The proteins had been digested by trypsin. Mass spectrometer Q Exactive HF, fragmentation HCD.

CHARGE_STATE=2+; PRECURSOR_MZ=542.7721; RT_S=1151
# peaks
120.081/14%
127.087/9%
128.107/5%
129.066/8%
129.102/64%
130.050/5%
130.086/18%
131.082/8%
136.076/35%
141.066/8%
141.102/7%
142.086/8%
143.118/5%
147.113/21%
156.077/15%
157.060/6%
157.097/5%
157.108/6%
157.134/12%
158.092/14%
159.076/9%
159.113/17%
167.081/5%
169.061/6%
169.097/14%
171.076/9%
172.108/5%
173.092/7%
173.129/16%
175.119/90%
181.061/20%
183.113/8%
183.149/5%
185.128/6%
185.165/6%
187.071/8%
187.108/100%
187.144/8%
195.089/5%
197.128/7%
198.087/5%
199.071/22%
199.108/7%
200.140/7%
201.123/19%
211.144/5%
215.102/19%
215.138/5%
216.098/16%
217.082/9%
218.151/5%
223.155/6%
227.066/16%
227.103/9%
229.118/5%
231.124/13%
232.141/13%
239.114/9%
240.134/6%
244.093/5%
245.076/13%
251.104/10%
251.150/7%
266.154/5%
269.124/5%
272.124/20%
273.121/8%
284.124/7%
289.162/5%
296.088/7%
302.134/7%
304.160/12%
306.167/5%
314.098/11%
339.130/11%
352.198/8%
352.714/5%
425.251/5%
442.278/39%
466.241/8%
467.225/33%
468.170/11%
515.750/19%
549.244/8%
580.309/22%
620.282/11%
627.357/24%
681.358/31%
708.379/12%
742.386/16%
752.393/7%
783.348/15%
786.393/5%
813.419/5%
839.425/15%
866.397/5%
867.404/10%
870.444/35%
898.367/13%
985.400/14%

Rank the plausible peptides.
1. DVGADGQPLGR [almost certain]

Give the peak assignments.
157.108 y1-H2O, 158.092 y1-NH3, 175.119 y1, 187.108 a2, 215.102 b2, 232.141 y2, 244.093 GAD internal, 272.124 b3, 425.251 y4-NH3, 442.278 y4, 627.357 y6, 742.386 y7, 813.419 y8, 870.444 y9

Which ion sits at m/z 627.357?
m/z 627.357 corresponds to y6, i.e. the last 6 residues (GQPLGR), charge 1+.

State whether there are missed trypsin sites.
Count: 0.